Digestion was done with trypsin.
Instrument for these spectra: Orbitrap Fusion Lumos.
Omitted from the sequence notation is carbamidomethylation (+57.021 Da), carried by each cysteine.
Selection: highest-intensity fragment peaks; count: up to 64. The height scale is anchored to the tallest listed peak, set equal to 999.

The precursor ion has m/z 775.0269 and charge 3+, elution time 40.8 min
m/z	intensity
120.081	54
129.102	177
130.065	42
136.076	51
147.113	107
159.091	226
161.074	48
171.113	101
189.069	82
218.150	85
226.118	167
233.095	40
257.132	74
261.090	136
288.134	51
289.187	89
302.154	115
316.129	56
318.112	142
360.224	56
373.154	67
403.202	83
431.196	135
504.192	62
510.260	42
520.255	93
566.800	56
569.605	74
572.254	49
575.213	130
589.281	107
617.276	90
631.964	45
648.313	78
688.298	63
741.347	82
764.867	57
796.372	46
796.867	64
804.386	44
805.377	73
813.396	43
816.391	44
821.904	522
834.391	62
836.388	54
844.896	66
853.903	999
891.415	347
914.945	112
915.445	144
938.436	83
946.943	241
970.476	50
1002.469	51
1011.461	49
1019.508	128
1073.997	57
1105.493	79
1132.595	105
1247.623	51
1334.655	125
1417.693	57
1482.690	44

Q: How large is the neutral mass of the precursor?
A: Mass (neutral) 2322.059 Da, computed as (m/z − 1.00728) × 3.

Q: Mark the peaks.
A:
129.102 → y1-H2O+
147.113 → y1+
159.091 → imm W
161.074 → int. GM-CO
171.113 → b2+
189.069 → int. GM
218.150 → y2+
226.118 → int. PQ
233.095 → int. ME-CO
261.090 → int. ME
288.134 → int. EW-CO
289.187 → y3+
302.154 → b3+
316.129 → int. EW
318.112 → int. GME
360.224 → y4+
373.154 → int. PQM[+15.9949]
403.202 → a4+
431.196 → b4+
504.192 → int. GMEW
510.260 → y9++
520.255 → y5+
566.800 → y10++
575.213 → int. PQM[+15.9949]SD
589.281 → a5+
617.276 → b5+
648.313 → y6+
688.298 → int. PQM[+15.9949]SDL
741.347 → y13++
796.372 → y14-H2O++
796.867 → y14-NH3++
805.377 → y14++
821.904 → y15-CH4SO++
834.391 → y7+
844.896 → y15-H2O++
853.903 → y15++
891.415 → y8+
914.945 → y16-CH4SO++
915.445 → y16-CH4SO++ iso1
938.436 → y16-NH3++
946.943 → y16++
1011.461 → y17++
1019.508 → y9+
1105.493 → y19++
1132.595 → y10+
1247.623 → y11+
1334.655 → y12+
1417.693 → y13-CH4SO+

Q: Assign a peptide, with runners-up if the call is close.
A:
- LGMEWPQM[+15.9949]SDLKGWQCAAAK - 99%

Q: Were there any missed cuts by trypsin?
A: Missed cleavage count: 1; located after K12.

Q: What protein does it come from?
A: Thioredoxin (CTM62_03315, A0A2D3L5P3), residues 223 to 242 (other genes whose proteins hold it: 9).

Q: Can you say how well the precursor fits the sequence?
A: Computed m/z 775.0271, giving -0.3 ppm error.